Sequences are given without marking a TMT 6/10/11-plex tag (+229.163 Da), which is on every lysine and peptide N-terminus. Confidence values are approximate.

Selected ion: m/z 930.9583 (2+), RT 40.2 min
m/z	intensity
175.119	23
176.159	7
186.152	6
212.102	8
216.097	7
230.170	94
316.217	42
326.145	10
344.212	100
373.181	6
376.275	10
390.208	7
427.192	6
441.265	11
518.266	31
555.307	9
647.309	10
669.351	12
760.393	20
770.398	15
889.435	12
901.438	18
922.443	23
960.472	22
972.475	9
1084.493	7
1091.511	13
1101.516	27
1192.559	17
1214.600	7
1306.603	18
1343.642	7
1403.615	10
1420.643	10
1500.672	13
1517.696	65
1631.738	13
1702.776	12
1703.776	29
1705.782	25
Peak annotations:
ion	m/z
y1 +R	175.119
y3 +SQ	390.208
y4 +Q	518.266
y5 +E	647.309
y6 +I	760.393
y7 +E	889.435
y8 +A	960.472
y9 +M	1091.511
y10 +T	1192.559
y11 +N	1306.603
y12 +N	1420.643
y13 +P	1517.696
b1 +N	344.212
b2 +P	441.265
b3 +N	555.307
b4 +N	669.351
b5 +T	770.398
b6 +M	901.438
b7 +A	972.475
b8 +E	1101.516
b9 +I	1214.600
b10 +E	1343.642
y3-NH3	373.181
y12-NH3	1403.615
y13-NH3	1500.672
b8-NH3	1084.493
a1	316.217
precursor-NH3++	922.443
PN internal	212.102
NT internal	216.097
PNN internal	326.145
PNNT internal	427.192
cleaved tag	230.170
Putative peptide: NPNNTMAEIEQSQR
Match confidence: 99%
Runners-up: nothing close
Calculated mass: 1859.8999 Da | Precursor error: +1.2 ppm | Cleavages seen: 12 of 13 | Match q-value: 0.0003 | Measured neutral mass: 1859.902 Da | Order not shown by the fragments: S12-Q13

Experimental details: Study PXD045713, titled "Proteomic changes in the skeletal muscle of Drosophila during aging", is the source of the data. The sample material stems from Drosophila melanogaster. Sample conditions: run type: fraction series; strain: w1118; material: thorax (skeletal muscle), male; mixed conditions: age 1 week and 8 weeks; fraction: 3. The peptides result from digestion with trypsin. The instrument in this experiment was Orbitrap Fusion; ions were fragmented by HCD.